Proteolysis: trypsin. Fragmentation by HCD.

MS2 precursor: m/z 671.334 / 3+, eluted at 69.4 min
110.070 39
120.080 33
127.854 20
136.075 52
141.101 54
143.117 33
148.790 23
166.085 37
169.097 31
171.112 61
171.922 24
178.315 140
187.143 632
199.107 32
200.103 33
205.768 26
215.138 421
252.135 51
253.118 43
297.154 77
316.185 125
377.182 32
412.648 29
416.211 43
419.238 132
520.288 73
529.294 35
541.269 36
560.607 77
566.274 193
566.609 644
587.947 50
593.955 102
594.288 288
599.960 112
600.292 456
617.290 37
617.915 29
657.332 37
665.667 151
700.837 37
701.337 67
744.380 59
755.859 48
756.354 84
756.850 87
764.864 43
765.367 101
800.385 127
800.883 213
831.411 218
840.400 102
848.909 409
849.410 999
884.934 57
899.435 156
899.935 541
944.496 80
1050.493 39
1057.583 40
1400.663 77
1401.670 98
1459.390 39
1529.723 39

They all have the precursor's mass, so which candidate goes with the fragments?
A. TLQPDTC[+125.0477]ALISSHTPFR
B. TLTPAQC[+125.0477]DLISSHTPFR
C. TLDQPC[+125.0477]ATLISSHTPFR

Answer B: TLTPAQC[+125.0477]DLISSHTPFR. In terms of matched b and y ions, the counts are 10 for A, 17 for B and 10 for C.

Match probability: 99%
Ions assigned:
110.070  H immonium
120.080  F immonium
187.143  a(2)
215.138  b(2)
252.135  y(4)-NH3^2+
297.154  internal-PAQ
316.185  b(3)
416.211  y(7)^2+
419.238  y(3)
520.288  y(4)
529.294  y(9)^2+
566.274  y(14)^3+
599.960  y(15)^3+
665.667  p-NH3^3+
700.837  y(11)^2+
744.380  y(6)
755.859  y(12)-H2O^2+
756.354  y(12)-NH3^2+
756.850  y(12)-NH3^2+ M+1
764.864  y(12)^2+
800.385  y(13)^2+
800.883  y(13)^2+ M+1
831.411  y(7)
840.400  b(7)
848.909  y(14)^2+
899.435  y(15)^2+
944.496  y(8)
1050.493  b(9)-H2O
1057.583  y(9)
1400.663  y(11)
1401.670  y(11) M+1